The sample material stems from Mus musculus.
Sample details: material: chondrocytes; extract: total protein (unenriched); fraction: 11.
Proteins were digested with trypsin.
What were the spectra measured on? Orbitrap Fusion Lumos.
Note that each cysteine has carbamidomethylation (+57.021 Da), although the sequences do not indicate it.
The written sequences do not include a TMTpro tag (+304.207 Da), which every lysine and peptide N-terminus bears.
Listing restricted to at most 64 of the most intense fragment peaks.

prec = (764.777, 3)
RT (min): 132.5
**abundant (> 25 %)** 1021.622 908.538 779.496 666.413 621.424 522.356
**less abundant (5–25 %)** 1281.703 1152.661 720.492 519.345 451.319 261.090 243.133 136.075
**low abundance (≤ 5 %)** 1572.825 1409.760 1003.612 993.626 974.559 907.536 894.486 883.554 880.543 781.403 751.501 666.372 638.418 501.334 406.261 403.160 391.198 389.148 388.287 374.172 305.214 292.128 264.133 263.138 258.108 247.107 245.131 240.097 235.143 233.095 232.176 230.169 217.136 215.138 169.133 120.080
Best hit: TLFLELMEQYVVAK
Confidence: high
Monoisotopic mass: 2291.3096 Da
Intensity explained: 95%
Bonds covered: 13 of 13
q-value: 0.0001
Neutral mass: 2291.309 Da
Order not shown by the fragments: none
Explained peaks: {"b5": 908.538, "b6": 1021.622, "b3": 666.413, "b4": 779.496, "y2": 522.356, "y3": 621.424, "y1": 451.319, "y4": 720.492, "b2": 519.345, "b7": 1152.661, "internal ME": 261.090, "b8": 1281.703, "immonium Y": 136.075, "internal LE": 243.133, "b1": 406.261, "y5": 883.554, "internal EQ-H2O": 240.097, "tag ion": 305.214, "internal EQ": 258.108, "a5": 880.543, "internal MEQ": 389.148, "immonium F": 120.080, "a3": 638.418, "b10": 1572.825, "internal ELM": 374.172, "internal LM-CO": 217.136, "internal YV-CO": 235.143, "a6": 993.626, "internal LM": 245.131, "internal QY-CO": 264.133, "a4": 751.501, "internal ME-CO": 233.095, "internal YV": 263.138, "b9": 1409.760, "internal QY": 292.128, "internal LE-CO": 215.138, "internal QYV": 391.198, "b6-H2O": 1003.612, "b2-H2O": 501.334}